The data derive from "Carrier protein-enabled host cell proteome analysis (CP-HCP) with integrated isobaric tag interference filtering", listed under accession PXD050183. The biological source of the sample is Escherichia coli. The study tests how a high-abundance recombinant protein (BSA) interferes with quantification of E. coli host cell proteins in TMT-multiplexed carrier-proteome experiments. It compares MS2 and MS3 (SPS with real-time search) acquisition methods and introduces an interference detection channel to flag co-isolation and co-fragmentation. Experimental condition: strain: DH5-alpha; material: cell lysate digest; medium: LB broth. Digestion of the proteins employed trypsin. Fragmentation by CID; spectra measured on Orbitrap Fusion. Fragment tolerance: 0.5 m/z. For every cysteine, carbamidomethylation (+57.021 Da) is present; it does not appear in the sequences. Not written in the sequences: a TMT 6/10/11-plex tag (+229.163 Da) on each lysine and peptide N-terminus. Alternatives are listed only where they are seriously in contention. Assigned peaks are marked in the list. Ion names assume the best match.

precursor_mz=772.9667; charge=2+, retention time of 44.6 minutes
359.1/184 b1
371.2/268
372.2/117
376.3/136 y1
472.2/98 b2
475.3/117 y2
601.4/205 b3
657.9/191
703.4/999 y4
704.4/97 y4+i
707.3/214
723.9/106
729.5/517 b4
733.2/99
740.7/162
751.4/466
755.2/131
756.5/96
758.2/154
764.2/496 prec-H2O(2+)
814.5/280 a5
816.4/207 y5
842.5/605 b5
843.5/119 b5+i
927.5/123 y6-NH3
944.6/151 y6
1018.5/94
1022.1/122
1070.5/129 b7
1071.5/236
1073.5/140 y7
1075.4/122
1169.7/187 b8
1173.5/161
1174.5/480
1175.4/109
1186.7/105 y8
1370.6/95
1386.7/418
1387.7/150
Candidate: EIEQLPMVK (0.99)
Theoretical neutral mass: 1543.9049 Da | Precursor error: +9.0 ppm | Bonds covered: 7 of 8 | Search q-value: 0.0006 | Protein match: PTS system trehalose-specific EIIBC component (treB, P36672) | Organism: Escherichia coli | Precursor neutral mass: 1543.919 Da | Order not shown by the fragments: P6-M7